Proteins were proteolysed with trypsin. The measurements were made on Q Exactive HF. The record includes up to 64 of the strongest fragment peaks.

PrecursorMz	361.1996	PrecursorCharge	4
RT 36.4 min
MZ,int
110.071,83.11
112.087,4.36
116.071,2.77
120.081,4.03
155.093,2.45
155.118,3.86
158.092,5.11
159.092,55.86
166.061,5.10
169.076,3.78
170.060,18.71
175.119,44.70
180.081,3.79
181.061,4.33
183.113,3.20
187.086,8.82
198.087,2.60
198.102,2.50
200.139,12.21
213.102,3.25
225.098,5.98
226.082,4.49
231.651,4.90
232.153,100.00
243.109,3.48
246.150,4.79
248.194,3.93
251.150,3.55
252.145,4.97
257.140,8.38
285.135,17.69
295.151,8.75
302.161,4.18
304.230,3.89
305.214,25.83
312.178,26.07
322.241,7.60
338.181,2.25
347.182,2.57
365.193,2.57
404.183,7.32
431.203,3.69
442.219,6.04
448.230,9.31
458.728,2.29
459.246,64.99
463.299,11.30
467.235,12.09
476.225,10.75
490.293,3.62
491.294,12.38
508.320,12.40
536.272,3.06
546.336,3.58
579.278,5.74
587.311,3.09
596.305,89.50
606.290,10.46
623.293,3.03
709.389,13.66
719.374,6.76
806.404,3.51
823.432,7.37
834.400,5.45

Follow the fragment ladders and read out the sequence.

The precursor sits at m/z 361.1996 with charge 4+, so the neutral mass is 1440.769 Da.

y series, reading in from the C-terminus, initial value water plus a proton (19.018):
y1 175.119: +156.101 = R
y2 312.178: +137.059 = H
y3 459.246: +147.068 = F
y4 596.305: +137.059 = H
y5 709.389: +113.084 = L/I
y6 823.432: +114.043 = N
Spacing between the final y ion and MH+: 618.34 = perhaps Q + W, after taking off the terminal +304.21 (order unknown)

These steps get as far as [gap 618.34]NLHFHR, leaving the gaps open. L stands for leucine or isoleucine, which have the same mass.

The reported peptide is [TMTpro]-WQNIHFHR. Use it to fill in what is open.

[TMTpro]-WQ weighs 618.345, for the gap of 618.34.
Total: 1440.770 Da calculated, 1440.769 Da from the precursor.

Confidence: very strong, 99%
Identified fragments: {"y1": 175.119, "y2": 312.178, "y3": 459.246, "y4": 596.305, "y5": 709.389, "y6": 823.432, "b1": 491.294, "y1-NH3": 158.092, "y2-NH3": 295.151, "y3-NH3": 442.219, "y4-NH3": 579.278, "y6-NH3": 806.404, "a1": 463.299, "int. QN": 243.109, "int. IH": 251.150, "int. HF-CO": 257.140, "int. HF": 285.135, "int. NIH": 365.193, "imm(H)": 110.071, "imm(R-NH3)": 112.087, "imm(F)": 120.081, "imm(W)": 159.092, "cleaved tag": 305.214}